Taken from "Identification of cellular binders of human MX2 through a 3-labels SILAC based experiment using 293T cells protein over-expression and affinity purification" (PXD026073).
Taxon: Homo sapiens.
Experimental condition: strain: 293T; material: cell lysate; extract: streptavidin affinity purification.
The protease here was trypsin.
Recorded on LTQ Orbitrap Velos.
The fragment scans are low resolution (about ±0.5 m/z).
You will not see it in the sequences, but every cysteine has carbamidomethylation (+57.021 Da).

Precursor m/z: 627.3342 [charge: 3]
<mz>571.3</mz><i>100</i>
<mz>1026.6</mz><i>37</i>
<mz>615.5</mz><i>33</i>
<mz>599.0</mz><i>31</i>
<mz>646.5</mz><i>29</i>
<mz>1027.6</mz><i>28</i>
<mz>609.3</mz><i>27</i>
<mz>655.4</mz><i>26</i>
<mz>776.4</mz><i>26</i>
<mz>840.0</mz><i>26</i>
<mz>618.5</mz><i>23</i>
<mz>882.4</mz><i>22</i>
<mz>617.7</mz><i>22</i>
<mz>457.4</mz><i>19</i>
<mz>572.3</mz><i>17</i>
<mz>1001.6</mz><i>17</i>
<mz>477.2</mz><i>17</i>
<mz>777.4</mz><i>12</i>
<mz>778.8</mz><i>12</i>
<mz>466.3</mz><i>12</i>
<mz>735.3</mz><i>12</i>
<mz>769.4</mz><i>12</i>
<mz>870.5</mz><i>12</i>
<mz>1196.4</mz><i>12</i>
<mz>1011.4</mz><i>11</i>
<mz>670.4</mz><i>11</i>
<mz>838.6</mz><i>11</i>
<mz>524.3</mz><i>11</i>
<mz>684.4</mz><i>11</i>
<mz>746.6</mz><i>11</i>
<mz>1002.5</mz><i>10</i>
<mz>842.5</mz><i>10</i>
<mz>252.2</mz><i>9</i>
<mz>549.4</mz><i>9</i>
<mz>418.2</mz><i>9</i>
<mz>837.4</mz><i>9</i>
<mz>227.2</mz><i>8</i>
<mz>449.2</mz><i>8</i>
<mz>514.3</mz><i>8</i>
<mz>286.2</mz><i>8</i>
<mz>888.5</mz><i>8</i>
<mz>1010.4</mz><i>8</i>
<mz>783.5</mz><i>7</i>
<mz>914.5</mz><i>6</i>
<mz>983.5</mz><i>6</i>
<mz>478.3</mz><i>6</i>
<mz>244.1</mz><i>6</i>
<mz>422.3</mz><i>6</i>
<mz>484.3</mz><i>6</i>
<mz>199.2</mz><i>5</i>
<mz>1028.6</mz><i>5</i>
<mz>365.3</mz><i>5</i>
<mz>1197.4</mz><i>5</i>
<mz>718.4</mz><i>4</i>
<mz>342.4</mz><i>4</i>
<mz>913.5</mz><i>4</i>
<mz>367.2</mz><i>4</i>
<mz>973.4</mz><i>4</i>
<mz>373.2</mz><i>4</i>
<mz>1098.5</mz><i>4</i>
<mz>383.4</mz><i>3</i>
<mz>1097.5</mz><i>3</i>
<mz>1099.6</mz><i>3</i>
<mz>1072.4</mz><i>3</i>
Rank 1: VVKAASQVLNSMWQYR
Match confidence: 90%
Precursor error: +1.8 ppm
Bonds covered: 4 of 15
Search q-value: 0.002
Protein: Catenin delta-2 (CTNND2, Q9UQB3)
Organism: Homo sapiens
Precursor neutral mass: 1878.981 Da
Residues the ladder does not order: K3-Q7, V8-N10, S11-W13, Q14-R16
Interpreted peaks:
<mz>571.3</mz><i>100</i> [unassigned]
<mz>1026.6</mz><i>37</i> [unassigned]
<mz>615.5</mz><i>33</i> [unassigned]
<mz>599.0</mz><i>31</i> [y9++]
<mz>646.5</mz><i>29</i> [unassigned]
<mz>1027.6</mz><i>28</i> [unassigned]
<mz>609.3</mz><i>27</i> [unassigned]
<mz>655.4</mz><i>26</i> [unassigned]
<mz>776.4</mz><i>26</i> [unassigned]
<mz>840.0</mz><i>26</i> [unassigned]
<mz>618.5</mz><i>23</i> [unassigned]
<mz>882.4</mz><i>22</i> [unassigned]
<mz>617.7</mz><i>22</i> [unassigned]
<mz>457.4</mz><i>19</i> [unassigned]
<mz>572.3</mz><i>17</i> [unassigned]
<mz>1001.6</mz><i>17</i> [unassigned]
<mz>477.2</mz><i>17</i> [unassigned]
<mz>777.4</mz><i>12</i> [unassigned]
<mz>778.8</mz><i>12</i> [unassigned]
<mz>466.3</mz><i>12</i> [y3]
<mz>735.3</mz><i>12</i> [unassigned]
<mz>769.4</mz><i>12</i> [unassigned]
<mz>870.5</mz><i>12</i> [y6]
<mz>1196.4</mz><i>12</i> [unassigned]
<mz>1011.4</mz><i>11</i> [unassigned]
<mz>670.4</mz><i>11</i> [unassigned]
<mz>838.6</mz><i>11</i> [unassigned]
<mz>524.3</mz><i>11</i> [unassigned]
<mz>684.4</mz><i>11</i> [b7]
<mz>746.6</mz><i>11</i> [unassigned]
<mz>1002.5</mz><i>10</i> [unassigned]
<mz>842.5</mz><i>10</i> [unassigned]
<mz>252.2</mz><i>9</i> [unassigned]
<mz>549.4</mz><i>9</i> [y8++ or b11++]
<mz>418.2</mz><i>9</i> [unassigned]
<mz>837.4</mz><i>9</i> [unassigned]
<mz>227.2</mz><i>8</i> [unassigned]
<mz>449.2</mz><i>8</i> [y3-NH3 or b9++]
<mz>514.3</mz><i>8</i> [unassigned]
<mz>286.2</mz><i>8</i> [unassigned]
<mz>888.5</mz><i>8</i> [unassigned]
<mz>1010.4</mz><i>8</i> [unassigned]
<mz>783.5</mz><i>7</i> [unassigned]
<mz>914.5</mz><i>6</i> [unassigned]
<mz>983.5</mz><i>6</i> [unassigned]
<mz>478.3</mz><i>6</i> [unassigned]
<mz>244.1</mz><i>6</i> [unassigned]
<mz>422.3</mz><i>6</i> [unassigned]
<mz>484.3</mz><i>6</i> [unassigned]
<mz>199.2</mz><i>5</i> [b2]
<mz>1028.6</mz><i>5</i> [unassigned]
<mz>365.3</mz><i>5</i> [unassigned]
<mz>1197.4</mz><i>5</i> [unassigned]
<mz>718.4</mz><i>4</i> [unassigned]
<mz>342.4</mz><i>4</i> [unassigned]
<mz>913.5</mz><i>4</i> [unassigned]
<mz>367.2</mz><i>4</i> [unassigned]
<mz>973.4</mz><i>4</i> [unassigned]
<mz>373.2</mz><i>4</i> [unassigned]
<mz>1098.5</mz><i>4</i> [unassigned]
<mz>383.4</mz><i>3</i> [unassigned]
<mz>1097.5</mz><i>3</i> [unassigned]
<mz>1099.6</mz><i>3</i> [unassigned]
<mz>1072.4</mz><i>3</i> [unassigned]